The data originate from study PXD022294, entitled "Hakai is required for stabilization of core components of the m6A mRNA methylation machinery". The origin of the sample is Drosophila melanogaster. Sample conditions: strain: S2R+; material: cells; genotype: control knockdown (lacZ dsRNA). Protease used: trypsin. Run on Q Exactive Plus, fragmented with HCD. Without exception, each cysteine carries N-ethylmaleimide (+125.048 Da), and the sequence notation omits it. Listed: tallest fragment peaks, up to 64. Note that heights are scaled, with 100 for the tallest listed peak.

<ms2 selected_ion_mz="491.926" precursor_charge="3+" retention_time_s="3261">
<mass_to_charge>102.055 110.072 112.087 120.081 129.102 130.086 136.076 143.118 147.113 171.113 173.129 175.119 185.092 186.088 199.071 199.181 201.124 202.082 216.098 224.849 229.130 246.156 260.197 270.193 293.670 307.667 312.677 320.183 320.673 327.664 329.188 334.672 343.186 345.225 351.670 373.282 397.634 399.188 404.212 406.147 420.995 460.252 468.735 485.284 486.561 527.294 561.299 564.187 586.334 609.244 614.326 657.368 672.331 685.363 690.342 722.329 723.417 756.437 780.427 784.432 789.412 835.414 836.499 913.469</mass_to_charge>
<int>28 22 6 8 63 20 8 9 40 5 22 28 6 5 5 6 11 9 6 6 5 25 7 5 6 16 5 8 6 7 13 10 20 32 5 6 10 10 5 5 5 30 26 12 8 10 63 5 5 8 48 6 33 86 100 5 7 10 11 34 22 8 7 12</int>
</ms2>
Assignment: LRSQEAVETDVAR (confidence 0.99)
Calculated monoisotopic mass: 1472.7583 Da | Intensity explained: 61% | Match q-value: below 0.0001 | From protein: DNA replication licensing factor Mcm3 (Mcm3, Q9XYU1) | Residues: 591-603 | Organism: Drosophila melanogaster | Measured neutral mass: 1472.756 Da
Assigned peaks:
y1+ 175.119
y2+ 246.156
y3+ 345.225
y4+ 460.252
y5+ 561.299
y6+ 690.342
y7+ 789.412
b2+ 270.193
b4+ 485.284
b5+ 614.326
b5++ 307.667
b6+ 685.363
b6++ 343.186
b7+ 784.432
b8+ 913.469
y2-NH3+ 229.130
y6-H2O+ 672.331
b6-NH3++ 334.672
a5+ 586.334
a6+ 657.368
a7+ 756.437
AV-CO internal 143.118
AV internal 171.113
SQ internal 216.098
immonium E 102.055
immonium R-NH3 112.087